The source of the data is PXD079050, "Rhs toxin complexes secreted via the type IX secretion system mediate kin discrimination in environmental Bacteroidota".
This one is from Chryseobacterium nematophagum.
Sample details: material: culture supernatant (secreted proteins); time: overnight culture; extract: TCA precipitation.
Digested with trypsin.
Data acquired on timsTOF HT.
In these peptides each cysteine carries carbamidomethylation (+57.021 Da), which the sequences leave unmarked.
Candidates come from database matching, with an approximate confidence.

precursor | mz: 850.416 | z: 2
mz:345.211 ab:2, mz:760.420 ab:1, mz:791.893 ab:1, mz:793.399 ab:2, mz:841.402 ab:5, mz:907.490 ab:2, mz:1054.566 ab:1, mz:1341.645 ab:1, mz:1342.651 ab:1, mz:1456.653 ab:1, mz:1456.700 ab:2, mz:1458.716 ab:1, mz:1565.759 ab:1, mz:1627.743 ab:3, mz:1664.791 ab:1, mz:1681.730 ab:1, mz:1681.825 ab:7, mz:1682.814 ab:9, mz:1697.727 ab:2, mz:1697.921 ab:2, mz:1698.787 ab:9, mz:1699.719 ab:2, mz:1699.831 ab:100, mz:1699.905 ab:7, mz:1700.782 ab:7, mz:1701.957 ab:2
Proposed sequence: DKNSSNFFNTSLTPK [90%]
Modifications: none | Elemental formula: C74H114N20O26 | Matched intensity: 66% | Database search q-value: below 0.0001 | Protein match: TonB-dependent receptor (D1632_12670, A0A3M7L8W3) | Position in protein: 274-288 | Protein's organism: Chryseobacterium nematophagum | Measured neutral mass: 1698.817 Da
Fragment matches:
y3: 345.211
y7: 760.420
precursor-H2O^2: 841.402
y8: 907.490
y9: 1054.566
y12: 1342.651
b13: 1456.653
y13: 1456.700
precursor: 1699.831